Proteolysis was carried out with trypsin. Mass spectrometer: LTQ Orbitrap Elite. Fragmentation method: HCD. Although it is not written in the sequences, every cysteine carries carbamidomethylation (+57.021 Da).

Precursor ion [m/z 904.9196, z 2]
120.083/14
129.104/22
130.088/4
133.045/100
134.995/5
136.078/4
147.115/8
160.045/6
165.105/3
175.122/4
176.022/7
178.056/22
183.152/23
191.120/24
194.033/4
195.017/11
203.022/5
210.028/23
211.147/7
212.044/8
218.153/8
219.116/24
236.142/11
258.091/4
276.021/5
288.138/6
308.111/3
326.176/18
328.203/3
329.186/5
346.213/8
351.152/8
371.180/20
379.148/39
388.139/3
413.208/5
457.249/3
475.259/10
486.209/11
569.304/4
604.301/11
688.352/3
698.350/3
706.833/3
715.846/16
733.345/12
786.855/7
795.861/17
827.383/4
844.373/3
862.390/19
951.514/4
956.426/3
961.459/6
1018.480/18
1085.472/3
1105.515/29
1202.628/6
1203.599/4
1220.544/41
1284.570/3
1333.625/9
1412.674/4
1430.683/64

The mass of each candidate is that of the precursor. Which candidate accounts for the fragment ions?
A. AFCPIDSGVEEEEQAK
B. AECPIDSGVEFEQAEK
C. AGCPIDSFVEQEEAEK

Answer: A

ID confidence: 0.90
What each peak is: 133.045 [imm C(cam)], 1430.683 [y13], 1220.544 [y11], 379.148 [b3], 1105.515 [y10], 219.116 [b2], 191.120 [a2], 183.152 [internal PI-CO], 129.104 [y1-H2O], 371.180 [internal CPI], 862.390 [y7], 1018.480 [y9], 326.176 [internal PID], 795.861 [y14 2+], 715.846 [y13 2+], 120.083 [imm F], 733.345 [y6], 486.209 [internal CPID], 604.301 [y5], 475.259 [y4], 1333.625 [y12], 147.115 [y1], 351.152 [a3], 218.153 [y2], 346.213 [y3], 211.147 [internal PI], 786.855 [y14-H2O 2+], 961.459 [y8], 329.186 [y3-NH3], 413.208 [internal PIDS], 1412.674 [y13-H2O], 569.304 [internal PIDSGV], 130.088 [y1-NH3], 457.249 [y4-H2O], 308.111 [internal FC], 328.203 [y3-H2O], 844.373 [y7-H2O], 388.139 [internal EEE], 706.833 [y13-H2O 2+]